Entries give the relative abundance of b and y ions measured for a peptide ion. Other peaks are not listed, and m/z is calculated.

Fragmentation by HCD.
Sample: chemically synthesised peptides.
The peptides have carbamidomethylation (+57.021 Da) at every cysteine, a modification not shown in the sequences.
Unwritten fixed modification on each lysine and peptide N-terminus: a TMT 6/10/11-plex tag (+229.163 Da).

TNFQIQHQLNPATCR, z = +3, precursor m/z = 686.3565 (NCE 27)
175.1190 8 y1
302.6472 1 y5++
331.2179 3 b1
335.1496 4 y2
436.1973 7 y3
445.2608 13 b2
480.2400 1 y8++
507.2344 4 y4
548.7695 44 y9++
549.7983 55 b7++
592.3292 15 b3
604.2872 83 y5
612.7988 4 y10++
613.8276 100 b8++
669.3408 7 y11++
670.3696 47 b9++
718.3301 57 y6
727.3911 45 b10++
831.4141 65 y7
833.4719 33 b5
959.4727 40 y8
961.5305 48 b6
1096.5316 21 y9
1224.5902 4 y10

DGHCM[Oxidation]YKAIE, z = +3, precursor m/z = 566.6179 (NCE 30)
148.0604 14 y1
261.1445 11 y2
270.1424 21 b3++
345.1971 39 b1
350.1577 68 b4++
402.2186 11 b2
423.6754 64 b5++
505.2071 21 b6++
539.2775 100 b3
580.2881 11 y7++
677.3282 11 y9++
683.8361 7 b7++
689.4395 21 y4
699.3082 7 b4
719.3546 11 b8++
852.5028 25 y5
999.5382 7 y6

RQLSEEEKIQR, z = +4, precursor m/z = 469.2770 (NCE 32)
175.1190 72 y1
193.6393 11 b1++
257.6686 7 b2++
303.1775 11 y2
357.7266 7 b4++
386.2713 17 b1
387.2634 17 y4++
416.2616 7 y3
422.2479 15 b5++
451.7847 24 y5++
486.7692 26 b6++
486.9487 76 b8+++
516.3060 59 y6++
524.6434 61 b9+++
551.2905 24 b7++
567.3296 100 b10+++
580.8273 67 y7++
624.3433 91 y8++
680.8853 28 y9++
729.9195 15 b8++
744.9146 7 y10++

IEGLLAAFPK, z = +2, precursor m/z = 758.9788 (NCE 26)
343.2543 23 b1
376.2757 5 y1
472.2969 26 b2
473.3285 100 y2
529.3184 7 b3
620.3969 32 y3
642.4024 27 b4
691.4340 33 y4
755.4865 35 b5
762.4711 33 y5
826.5236 36 b6
875.5552 20 y6
897.5607 41 b7
988.6393 3 y7
1044.6292 51 b8
1045.6608 31 y8
1174.7034 17 y9

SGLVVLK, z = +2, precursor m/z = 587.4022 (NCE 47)
317.2022 24 b1
374.2237 52 b2
376.2757 54 y1
487.3078 100 b3
489.3598 38 y2
586.3762 82 b4
588.4282 25 y3
685.4446 29 b5
687.4966 8 y4
798.5287 7 b6
800.5807 3 y5

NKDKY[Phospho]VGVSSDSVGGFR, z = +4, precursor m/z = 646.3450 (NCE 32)
175.1190 36 y1
351.2392 12 b2++
408.7526 79 b3++
436.2303 74 y4
472.9333 19 b5+++
505.9562 34 b6+++
524.9633 16 b7+++
535.2987 27 y5
557.9861 82 b8+++
586.9968 27 b9+++
616.0074 15 b10+++
654.3498 100 b11+++
683.3605 30 b12+++
735.3904 14 b14+++
737.3577 19 y7
786.9413 10 b7++
803.4204 25 b16+++
824.3897 27 y8
836.4755 22 b8++
883.9374 32 y14++
911.4218 48 y9
941.4509 10 y15++
1067.5116 11 y11

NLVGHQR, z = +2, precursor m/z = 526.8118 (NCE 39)
175.1190 97 y1
303.1775 10 y2
344.2131 100 b1
375.7266 20 b5++
439.7559 43 b6++
457.2972 42 b2
497.2579 18 y4
556.3656 39 b3
596.3263 24 y5
613.3871 60 b4
709.4104 23 y6
750.4460 38 b5
878.5046 23 b6

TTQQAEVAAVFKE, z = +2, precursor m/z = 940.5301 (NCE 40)
331.2179 55 b1
432.2656 40 b2
505.3183 53 y2
560.3242 64 b3
561.3239 8 y8++
652.3867 75 y3
688.3827 75 b4
751.4551 36 y4
759.4199 51 b5
822.4922 31 y5
888.4624 100 b6
893.5294 38 y6
987.5308 56 b7
992.5978 18 y7
1058.5680 47 b8
1129.6051 37 b9
1192.6775 9 y9
1228.6735 12 b10

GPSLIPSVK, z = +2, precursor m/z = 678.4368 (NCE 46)
287.1917 47 b1
376.2757 48 y1
384.2444 7 b2
471.2765 100 b3
475.3441 17 y2
562.3762 14 y3
584.3605 91 b4
659.4290 69 y4
697.4446 21 b5
772.5130 4 y5
794.4974 1 b6
881.5294 2 b7

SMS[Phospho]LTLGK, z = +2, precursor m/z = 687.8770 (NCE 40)
317.2022 59 b1
376.2757 100 y1
433.2972 70 y2
448.2427 34 b2
546.3813 36 y3
647.4290 42 y4
760.5130 24 y5

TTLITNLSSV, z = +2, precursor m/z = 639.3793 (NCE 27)
118.0863 6 y1
205.1183 47 y2
292.1503 20 y3
405.2344 3 y4
545.3496 27 b3
620.3250 3 y6
658.4337 75 b4
759.4814 34 b5
873.5243 100 b6
986.6083 45 b7
1073.6404 27 b8

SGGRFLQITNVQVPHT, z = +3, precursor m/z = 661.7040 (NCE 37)
257.1244 24 y2
294.1768 1 b4++
317.2022 2 b1
354.1772 36 y3
424.2530 1 b6++
453.2456 1 y4
488.2823 10 b7++
544.8243 10 b8++
587.3463 2 b4
595.3481 13 b9++
652.3696 93 b10++
701.9039 58 b11++
765.9331 100 b12++
815.4673 14 b13++
975.5573 1 b7
1189.6891 1 b9
1303.7321 3 b10
1402.8004 3 b11
1530.8590 1 b12

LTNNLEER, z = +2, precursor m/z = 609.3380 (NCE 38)
175.1190 100 y1
304.1616 98 y2
343.2543 28 b1
433.2041 4 y3
444.3019 12 b2
546.2882 5 y4
558.3448 23 b3
660.3311 5 y5
672.3878 66 b4
774.3741 7 y6
785.4719 29 b5
875.4218 30 y7
914.5145 45 b6
1043.5570 21 b7

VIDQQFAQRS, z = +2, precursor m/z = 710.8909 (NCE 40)
106.0499 1 y1
262.1510 12 y2
329.2386 100 b1
390.2096 9 y3
442.3227 37 b2
461.2467 12 y4
557.3496 85 b3
608.3151 7 y5
658.3696 4 b9++
685.4082 28 b4
736.3737 6 y6
813.4668 38 b5
864.4323 61 y7
960.5352 11 b6
979.4592 10 y8
1031.5723 6 b7
1092.5432 17 y9
1159.6309 4 b8